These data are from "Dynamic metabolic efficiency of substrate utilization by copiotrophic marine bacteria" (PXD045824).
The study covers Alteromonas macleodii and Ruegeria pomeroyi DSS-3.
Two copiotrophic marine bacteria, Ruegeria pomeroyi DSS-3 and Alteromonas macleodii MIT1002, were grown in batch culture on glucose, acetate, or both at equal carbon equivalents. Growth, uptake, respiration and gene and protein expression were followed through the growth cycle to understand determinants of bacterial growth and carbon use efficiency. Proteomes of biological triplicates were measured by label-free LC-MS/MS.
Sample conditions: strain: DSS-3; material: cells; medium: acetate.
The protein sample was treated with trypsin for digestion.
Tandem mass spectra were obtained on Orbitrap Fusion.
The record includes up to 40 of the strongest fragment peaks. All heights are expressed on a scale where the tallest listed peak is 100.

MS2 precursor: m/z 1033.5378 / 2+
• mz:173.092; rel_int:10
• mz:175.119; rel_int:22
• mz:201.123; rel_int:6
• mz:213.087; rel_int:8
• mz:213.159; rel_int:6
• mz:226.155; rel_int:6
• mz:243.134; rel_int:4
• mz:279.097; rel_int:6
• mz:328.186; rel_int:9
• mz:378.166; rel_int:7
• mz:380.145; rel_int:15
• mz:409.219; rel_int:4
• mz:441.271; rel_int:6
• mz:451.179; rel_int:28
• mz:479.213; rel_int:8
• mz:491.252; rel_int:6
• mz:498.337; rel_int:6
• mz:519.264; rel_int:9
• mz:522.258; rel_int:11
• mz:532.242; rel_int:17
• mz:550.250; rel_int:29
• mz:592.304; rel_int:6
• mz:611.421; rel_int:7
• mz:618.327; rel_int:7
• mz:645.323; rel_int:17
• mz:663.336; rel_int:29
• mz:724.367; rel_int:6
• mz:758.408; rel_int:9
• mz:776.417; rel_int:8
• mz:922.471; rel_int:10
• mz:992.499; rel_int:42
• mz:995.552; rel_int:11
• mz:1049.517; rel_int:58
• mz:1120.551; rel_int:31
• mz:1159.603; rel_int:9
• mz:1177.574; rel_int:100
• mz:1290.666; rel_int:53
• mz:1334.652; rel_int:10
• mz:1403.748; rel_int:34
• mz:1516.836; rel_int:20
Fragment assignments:
1177.574  y12
1049.517  y10
1290.666  y13
992.499  y9
1403.748  y14
1120.551  y11
550.250  b5
663.336  b6
451.179  b4
175.119  y1
1516.836  y15
532.242  b5-H2O
645.323  b6-H2O
380.145  internal-TYD
522.258  a5
173.092  b2
328.186  internal-DVI
758.408  b7-H2O
519.264  y4
776.417  b7
479.213  internal-TYDV
378.166  internal-YDV
213.159  internal-VI
491.252  internal-YDVI
279.097  internal-YD
441.271  internal-DVII
Possible sequences:
#1 ATYDVIIIGAGPGGYVC[Carbamidomethyl]AIR - very strong
Mods: carbamidomethylation on C17
Molecular formula: C93H148N24O27S
Explained intensity: 86%
Cleavages seen: 11 of 19
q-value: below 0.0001
Source protein: Dihydrolipoyl dehydrogenase (lpdA, Q5LXD1)
Protein's organism: Ruegeria pomeroyi